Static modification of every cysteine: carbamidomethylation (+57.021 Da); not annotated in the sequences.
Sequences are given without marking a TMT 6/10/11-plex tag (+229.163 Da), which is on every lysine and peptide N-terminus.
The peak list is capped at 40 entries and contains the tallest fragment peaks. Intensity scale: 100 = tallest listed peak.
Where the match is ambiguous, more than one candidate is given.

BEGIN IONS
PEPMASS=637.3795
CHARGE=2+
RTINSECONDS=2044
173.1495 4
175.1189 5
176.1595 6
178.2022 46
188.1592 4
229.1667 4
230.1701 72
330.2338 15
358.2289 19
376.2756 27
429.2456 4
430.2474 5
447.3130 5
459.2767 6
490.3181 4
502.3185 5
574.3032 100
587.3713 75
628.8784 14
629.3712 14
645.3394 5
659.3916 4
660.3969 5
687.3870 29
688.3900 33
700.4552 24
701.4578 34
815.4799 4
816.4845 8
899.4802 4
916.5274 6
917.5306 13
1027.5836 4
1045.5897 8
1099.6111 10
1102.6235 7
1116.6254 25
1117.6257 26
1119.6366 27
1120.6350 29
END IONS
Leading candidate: QTDIPNK
Estimated probability: 99%
Elemental formula: C50[13C]8H98N12[15N]2O17 | Monoisotopic mass: 1272.7443 Da | Bonds covered: 6 of 6 | Organism: Mus musculus | Stretches of unproven order: none
Explained peaks: 376.2756: y(1); 490.3181: y(2); 587.3713: y(3); 700.4552: y(4); 815.4799: y(5); 916.5274: y(6); 358.2289: b(1); 459.2767: b(2); 574.3032: b(3); 687.3870: b(4); 330.2338: a(1); 659.3916: a(4); 230.1701: intact tag

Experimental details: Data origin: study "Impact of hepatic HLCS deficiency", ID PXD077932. Sample source (organism): Mus musculus. Sample conditions: run type: fraction series; material: liver; genotype: Hlcs floxed; time: 24 h fasted; tmt mix: eGFP-injected control and iCre-injected Hlcs liver knockout; fraction: 14. Digest: trypsin. Acquired on Orbitrap Fusion Lumos with HCD.